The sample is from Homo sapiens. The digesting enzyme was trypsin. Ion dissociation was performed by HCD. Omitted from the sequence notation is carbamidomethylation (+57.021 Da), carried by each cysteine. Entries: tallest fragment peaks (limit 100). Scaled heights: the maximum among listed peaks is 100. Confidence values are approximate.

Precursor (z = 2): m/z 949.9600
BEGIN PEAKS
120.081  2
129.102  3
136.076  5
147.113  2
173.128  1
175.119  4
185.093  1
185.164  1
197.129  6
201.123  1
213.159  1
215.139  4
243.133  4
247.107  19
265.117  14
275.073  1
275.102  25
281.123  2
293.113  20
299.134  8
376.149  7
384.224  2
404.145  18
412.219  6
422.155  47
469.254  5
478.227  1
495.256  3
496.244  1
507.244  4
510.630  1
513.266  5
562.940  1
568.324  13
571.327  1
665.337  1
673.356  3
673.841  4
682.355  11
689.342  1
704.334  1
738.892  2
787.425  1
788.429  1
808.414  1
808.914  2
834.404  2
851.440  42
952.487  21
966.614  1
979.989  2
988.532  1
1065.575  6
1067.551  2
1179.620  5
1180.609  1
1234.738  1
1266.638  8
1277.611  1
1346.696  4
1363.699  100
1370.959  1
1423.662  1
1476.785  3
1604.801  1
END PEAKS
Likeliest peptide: EYEIPSNLTPADVFFR isolated at M+1
Assignment confidence: probable, 90%
PTMs: none; Elemental formula: C88H128N20O27; Monoisotopic mass: 1896.9258 Da; Neutral mass: 1897.905 Da (M+1 peak)
Peak identities:
* 120.081 = F immonium
* 136.076 = Y immonium
* 175.119 = y1
* 185.093 = internal-PS
* 197.129 = internal-LT-18
* 215.139 = internal-LT
* 243.133 = internal-EI
* 265.117 = a2
* 275.102 = b2-18
* 281.123 = internal-PSN-18
* 293.113 = b2
* 299.134 = internal-PSN
* 404.145 = b3-18
* 412.219 = internal-IPSN
* 422.155 = b3
* 469.254 = y3
* 513.266 = internal-PSNLT
* 568.324 = y4
* 665.337 = y5-18
* 673.841 = y12-17^2+
* 682.355 = y12^2+
* 738.892 = y13^2+
* 851.440 = y7
* 952.487 = y8
* 1065.575 = y9
* 1179.620 = y10
* 1266.638 = y11
* 1363.699 = y12
* 1476.785 = y13